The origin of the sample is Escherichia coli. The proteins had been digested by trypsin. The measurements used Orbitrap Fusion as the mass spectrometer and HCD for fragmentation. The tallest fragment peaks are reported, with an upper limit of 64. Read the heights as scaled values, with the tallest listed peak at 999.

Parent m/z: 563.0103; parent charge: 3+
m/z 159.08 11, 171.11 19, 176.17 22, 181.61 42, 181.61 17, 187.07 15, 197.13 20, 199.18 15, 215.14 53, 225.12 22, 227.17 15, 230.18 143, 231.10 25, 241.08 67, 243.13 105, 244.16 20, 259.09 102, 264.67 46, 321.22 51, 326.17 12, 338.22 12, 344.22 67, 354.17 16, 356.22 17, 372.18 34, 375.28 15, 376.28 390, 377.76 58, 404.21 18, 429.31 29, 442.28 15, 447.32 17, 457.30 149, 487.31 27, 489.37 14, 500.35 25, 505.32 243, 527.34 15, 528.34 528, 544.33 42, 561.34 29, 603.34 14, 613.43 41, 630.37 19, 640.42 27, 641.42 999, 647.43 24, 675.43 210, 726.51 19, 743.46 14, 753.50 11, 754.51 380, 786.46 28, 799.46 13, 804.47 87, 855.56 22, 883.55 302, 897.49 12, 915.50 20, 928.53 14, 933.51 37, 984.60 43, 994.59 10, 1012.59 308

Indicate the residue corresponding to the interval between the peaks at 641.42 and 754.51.
The separation is 113.09, consistent with leucine or isoleucine (L/I) at residue mass 113.08.

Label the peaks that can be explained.
y1+ = 376.28, y2+ = 505.32, y4+ = 675.43, y4++ = 338.22, y5+ = 804.47, y6+ = 933.51, b1+ = 344.22, b2+ = 457.30, b3+ = 528.34, b4+ = 641.42, b5+ = 754.51, b6+ = 883.55, b7+ = 1012.59, y2-H2O+ = 487.31, y2-H2O++ = 244.16, y3-H2O+ = 544.33, y5-H2O+ = 786.46, y6-H2O+ = 915.50, b7-H2O+ = 994.59, a2+ = 429.31, a3+ = 500.35, a4+ = 613.43, a5+ = 726.51, a6+ = 855.56, a7+ = 984.60, int. GE-CO = 159.08, int. LG = 171.11, int. GE = 187.07, int. LE-CO = 215.14, int. LE-H2O = 225.12, int. EE-CO = 231.10, int. EE-H2O = 241.08, int. LE = 243.13, int. EE = 259.09

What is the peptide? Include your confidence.
(+229.16)-NLALLEELGEK(+229.16)
Match confidence: 0.99

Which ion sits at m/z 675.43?
m/z 675.43 corresponds to y4+, i.e. the last 4 residues (LGEK), charge 1+.

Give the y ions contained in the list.
y1, y2, y4, y5 and y6.

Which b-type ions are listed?
b1, b2, b3, b4, b5, b6 and b7.

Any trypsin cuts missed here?
The peptide contains none.